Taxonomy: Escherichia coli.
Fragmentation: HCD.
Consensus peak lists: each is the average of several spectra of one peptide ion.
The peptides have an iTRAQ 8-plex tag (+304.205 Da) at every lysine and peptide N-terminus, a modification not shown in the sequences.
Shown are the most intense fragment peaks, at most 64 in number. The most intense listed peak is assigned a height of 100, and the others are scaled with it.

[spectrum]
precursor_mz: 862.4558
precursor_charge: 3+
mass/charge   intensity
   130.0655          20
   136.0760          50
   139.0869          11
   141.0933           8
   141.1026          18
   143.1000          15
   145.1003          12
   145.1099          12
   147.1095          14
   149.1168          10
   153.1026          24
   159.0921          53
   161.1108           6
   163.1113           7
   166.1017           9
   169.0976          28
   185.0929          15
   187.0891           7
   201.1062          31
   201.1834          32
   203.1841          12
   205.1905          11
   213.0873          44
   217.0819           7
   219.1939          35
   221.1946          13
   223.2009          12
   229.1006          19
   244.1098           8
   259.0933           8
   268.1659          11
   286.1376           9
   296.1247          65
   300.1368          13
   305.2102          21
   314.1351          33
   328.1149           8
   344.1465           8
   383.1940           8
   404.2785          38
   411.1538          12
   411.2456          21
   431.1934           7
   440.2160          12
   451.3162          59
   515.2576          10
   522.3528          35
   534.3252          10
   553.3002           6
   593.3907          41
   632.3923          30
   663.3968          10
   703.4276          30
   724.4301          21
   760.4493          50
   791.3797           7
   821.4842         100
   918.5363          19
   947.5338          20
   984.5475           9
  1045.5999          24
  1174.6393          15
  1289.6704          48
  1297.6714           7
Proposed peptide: VEVAGWVEDPNTYPMAAK (confident, 99%)
Modifications: only the fixed ones | Explained intensity: 57%
Marked peaks:
| m/z | ion |
|---|---|
| 821.48 | y5 |
| 451.32 | y1 |
| 159.09 | W immonium |
| 136.08 | Y immonium |
| 760.45 | b5 |
| 1289.67 | b9 |
| 213.09 | internal DP |
| 593.39 | y3 |
| 404.28 | b1 |
| 522.35 | y2 |
| 201.11 | internal PM-CO |
| 632.39 | b3 |
| 703.43 | b4 |
| 1045.60 | b7 |
| 411.25 | y5++ |
| 305.21 | cleaved tag |
| 724.43 | y4 |
| 229.10 | internal PM |
| 1174.64 | b8 |
| 185.09 | internal DP-CO |
| 300.14 | internal PMA |
| 984.55 | y6 |
| 344.15 | internal VED |
| 244.11 | internal GW |